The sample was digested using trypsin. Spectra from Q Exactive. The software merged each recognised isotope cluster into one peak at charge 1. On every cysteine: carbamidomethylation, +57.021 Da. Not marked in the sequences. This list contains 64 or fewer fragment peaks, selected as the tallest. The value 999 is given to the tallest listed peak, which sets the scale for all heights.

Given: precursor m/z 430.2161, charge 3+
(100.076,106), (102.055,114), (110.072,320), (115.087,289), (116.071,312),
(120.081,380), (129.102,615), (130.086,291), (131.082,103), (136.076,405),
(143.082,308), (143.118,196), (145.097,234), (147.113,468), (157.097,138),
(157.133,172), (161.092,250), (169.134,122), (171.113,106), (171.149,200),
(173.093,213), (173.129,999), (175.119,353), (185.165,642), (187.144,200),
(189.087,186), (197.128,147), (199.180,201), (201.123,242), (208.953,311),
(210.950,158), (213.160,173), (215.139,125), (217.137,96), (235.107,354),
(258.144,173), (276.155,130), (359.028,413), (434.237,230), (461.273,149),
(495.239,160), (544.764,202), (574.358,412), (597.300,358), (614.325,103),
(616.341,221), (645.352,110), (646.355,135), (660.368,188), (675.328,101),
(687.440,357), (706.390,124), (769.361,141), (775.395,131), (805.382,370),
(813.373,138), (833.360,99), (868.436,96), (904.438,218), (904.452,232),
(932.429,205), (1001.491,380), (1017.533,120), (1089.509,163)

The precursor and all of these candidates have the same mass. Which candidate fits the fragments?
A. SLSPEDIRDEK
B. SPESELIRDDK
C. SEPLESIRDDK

A fits best. Matched b and y ions by option: 8 for A, 3 for B and 3 for C.

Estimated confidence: confident
Interpreted peaks: 102.055 [imm. E], 129.102 [y1-18], 130.086 [y1-17], 147.113 [y1], 173.129 [a2], 201.123 [b2], 258.144 [y2-18], 276.155 [y2], 544.764 [y9^2], 660.368 [y5], 775.395 [y6], 904.438 [y7], 1001.491 [y8]